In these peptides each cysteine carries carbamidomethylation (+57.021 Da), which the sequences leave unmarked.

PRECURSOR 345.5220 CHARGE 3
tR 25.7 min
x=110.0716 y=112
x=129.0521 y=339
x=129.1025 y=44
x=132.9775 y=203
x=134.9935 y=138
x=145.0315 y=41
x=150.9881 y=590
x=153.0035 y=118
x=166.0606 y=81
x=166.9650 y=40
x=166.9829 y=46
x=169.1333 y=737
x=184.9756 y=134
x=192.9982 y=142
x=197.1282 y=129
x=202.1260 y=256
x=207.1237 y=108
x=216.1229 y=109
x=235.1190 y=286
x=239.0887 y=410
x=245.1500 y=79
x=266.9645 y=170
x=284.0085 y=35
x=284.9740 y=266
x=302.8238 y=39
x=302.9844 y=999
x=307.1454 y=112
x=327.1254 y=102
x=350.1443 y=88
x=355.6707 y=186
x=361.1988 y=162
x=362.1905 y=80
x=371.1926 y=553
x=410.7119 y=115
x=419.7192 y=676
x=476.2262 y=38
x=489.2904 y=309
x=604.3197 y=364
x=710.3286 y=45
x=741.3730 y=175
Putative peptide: PVPHDWRK
ID confidence: 98%
Other contenders: none in contention
Mods: none
Calculated monoisotopic mass: 1033.5457 Da
Source protein: Thioredoxin reductase 2, mitochondrial (TXNRD2, Q9NNW7)
Protein positions: 120-127
Neutral mass: 1033.544 Da
Stretches of unproven order: P1-V2, W6-K8
Annotation:
169.1333,a(2)
419.7192,y(6) 2+
371.1926,y(5) 2+
604.3197,y(4)
489.2904,y(3)
741.3730,y(5)
197.1282,b(2)
410.7119,y(6)-H2O 2+
110.0716,immonium H
216.1229,b(4) 2+
350.1443,int PHD
362.1905,y(5)-H2O 2+
245.1500,y(3) 2+
129.1025,y(1)-H2O

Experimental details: The biological source of the sample is Homo sapiens. Which fragmentation method? HCD.